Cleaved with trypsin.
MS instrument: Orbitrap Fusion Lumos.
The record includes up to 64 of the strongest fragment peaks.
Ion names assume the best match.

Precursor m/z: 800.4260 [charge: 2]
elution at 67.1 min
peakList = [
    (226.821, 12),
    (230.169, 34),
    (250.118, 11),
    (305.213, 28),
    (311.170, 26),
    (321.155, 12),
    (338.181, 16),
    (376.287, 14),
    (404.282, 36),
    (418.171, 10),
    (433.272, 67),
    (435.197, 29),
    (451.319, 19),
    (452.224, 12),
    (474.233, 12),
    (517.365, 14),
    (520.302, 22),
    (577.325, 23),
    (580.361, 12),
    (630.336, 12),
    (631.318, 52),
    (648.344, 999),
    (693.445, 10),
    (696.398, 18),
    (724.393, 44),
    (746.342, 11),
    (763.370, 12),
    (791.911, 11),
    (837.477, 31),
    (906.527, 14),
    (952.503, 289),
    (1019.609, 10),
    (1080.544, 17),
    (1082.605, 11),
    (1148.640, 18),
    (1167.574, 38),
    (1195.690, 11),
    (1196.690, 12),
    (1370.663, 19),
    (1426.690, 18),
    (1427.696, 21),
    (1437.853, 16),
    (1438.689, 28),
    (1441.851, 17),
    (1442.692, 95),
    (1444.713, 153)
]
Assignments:
- 338.181: y2
- 452.224: y3
- 648.344: y5
- 763.370: y6
- 1080.544: y9
- 1167.574: y10
- 433.272: b1
- 520.302: b2
- 577.325: b3
- 724.393: b4
- 837.477: b5
- 952.503: b6
- 321.155: y2-NH3
- 435.197: y3-NH3
- 631.318: y5-NH3
- 746.342: y6-NH3
- 696.398: a4
- 791.911: precursor-NH3^2+
- 311.170: int(PVN)
- 474.233: int(PVNY)
- 305.213: intact tag
Peptide matches:
* [TMTpro]-QSGFLDPVNYR	near certain
Explained intensity: 74%
Residues the ladder does not order: P7-V8, Y10-R11